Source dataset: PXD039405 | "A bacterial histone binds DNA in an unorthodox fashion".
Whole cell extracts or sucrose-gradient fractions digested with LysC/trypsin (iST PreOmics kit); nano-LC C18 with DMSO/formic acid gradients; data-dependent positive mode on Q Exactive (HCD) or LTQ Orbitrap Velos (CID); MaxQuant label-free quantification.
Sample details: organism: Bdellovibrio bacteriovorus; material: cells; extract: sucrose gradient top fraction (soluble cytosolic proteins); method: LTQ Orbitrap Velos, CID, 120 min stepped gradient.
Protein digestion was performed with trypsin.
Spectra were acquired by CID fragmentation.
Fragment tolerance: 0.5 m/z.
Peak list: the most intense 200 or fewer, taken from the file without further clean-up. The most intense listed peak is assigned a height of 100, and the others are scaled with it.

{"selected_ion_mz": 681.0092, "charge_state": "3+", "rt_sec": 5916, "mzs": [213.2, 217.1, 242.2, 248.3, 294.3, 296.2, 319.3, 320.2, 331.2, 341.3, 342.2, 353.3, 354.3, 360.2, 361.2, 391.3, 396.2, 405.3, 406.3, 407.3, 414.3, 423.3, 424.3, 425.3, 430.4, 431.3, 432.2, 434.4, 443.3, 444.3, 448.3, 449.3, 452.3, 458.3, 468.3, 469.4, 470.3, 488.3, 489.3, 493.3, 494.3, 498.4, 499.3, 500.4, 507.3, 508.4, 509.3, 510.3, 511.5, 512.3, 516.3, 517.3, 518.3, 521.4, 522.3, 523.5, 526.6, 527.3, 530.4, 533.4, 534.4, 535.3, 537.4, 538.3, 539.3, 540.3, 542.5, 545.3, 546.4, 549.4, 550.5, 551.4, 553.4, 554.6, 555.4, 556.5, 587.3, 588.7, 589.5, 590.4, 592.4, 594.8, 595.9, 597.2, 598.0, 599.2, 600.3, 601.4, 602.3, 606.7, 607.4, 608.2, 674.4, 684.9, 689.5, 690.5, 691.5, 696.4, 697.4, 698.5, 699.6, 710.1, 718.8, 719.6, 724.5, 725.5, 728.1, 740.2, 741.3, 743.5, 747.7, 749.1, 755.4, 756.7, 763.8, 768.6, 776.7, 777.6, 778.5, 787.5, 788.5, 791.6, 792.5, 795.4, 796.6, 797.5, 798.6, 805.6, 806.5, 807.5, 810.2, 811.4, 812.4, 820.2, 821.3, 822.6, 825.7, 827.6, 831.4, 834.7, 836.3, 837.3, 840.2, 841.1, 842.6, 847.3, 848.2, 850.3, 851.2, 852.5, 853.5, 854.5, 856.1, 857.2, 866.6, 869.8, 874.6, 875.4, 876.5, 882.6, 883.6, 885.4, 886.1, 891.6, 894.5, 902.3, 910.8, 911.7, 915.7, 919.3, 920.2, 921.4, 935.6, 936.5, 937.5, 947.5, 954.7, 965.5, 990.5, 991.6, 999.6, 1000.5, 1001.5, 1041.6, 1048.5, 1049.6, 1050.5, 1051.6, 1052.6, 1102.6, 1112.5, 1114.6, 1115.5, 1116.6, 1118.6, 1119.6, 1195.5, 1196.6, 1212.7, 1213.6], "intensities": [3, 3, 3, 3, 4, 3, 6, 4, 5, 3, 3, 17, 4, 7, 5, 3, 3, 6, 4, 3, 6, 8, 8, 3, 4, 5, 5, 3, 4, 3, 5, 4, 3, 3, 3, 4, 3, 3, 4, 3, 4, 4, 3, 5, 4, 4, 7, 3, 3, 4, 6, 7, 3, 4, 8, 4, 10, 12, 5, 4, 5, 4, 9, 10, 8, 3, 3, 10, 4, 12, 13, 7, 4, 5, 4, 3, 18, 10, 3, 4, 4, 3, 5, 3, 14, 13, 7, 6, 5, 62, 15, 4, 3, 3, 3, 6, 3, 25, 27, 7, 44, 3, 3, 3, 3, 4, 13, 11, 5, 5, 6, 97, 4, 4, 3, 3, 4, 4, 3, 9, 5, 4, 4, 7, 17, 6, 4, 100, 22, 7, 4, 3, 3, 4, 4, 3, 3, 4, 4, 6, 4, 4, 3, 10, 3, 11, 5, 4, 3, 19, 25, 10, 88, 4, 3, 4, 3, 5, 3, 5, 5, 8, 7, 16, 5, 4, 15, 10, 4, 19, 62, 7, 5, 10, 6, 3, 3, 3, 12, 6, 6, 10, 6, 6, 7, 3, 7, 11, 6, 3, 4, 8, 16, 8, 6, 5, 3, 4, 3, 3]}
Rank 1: DSGATIVVMDHQLSGVQQR
How sure: 99%
Modified residues: none | Monoisotopic mass: 2040.0058 Da | Mass error: -0.0 ppm | Intensity explained: 31% | Backbone bonds with an ion: 12 of 18 | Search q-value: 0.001 | Organism: Bdellovibrio bacteriovorus | Measured neutral mass: 2040.006 Da
What each peak is: 331.2 = b4, 526.6 = y9²⁺, 530.4 = y4, 537.4 = y14³⁺, 545.3 = b6, 546.4 = b6+i, 587.3 = y5, 674.4 = y6, 699.6 = y12²⁺, 728.1 = b14²⁺, 743.5 = b8, 749.1 = y13²⁺, 787.5 = y7, 788.5 = y7+i, 805.6 = y14²⁺, 856.1 = y15²⁺, 891.6 = y16²⁺, 920.2 = y17²⁺